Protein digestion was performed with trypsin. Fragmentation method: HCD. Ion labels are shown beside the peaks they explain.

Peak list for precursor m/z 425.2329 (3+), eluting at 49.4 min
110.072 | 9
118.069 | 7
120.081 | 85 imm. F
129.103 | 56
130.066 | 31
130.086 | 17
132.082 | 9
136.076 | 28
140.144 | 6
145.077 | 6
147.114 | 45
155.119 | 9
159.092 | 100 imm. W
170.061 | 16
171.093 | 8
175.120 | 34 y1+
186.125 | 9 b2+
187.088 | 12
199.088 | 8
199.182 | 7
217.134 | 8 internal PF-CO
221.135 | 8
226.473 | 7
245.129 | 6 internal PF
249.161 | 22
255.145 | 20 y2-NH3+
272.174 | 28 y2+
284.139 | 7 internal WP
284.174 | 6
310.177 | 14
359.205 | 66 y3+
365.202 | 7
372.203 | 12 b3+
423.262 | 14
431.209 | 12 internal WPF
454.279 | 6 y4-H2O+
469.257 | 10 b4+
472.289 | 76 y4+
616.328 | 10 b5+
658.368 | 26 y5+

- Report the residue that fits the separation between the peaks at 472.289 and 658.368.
  Delta = 186.079; match: tryptophan (W) (residue mass 186.079).

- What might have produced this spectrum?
  GKWPFWLSPR
Assignment confidence: high, 99%

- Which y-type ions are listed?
  y1, y2, y3, y4 and y5.

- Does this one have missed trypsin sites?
  n = 1; after K2.

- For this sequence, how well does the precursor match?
  The theoretical value, m/z 425.2329, yields a relative error of +0.1 ppm.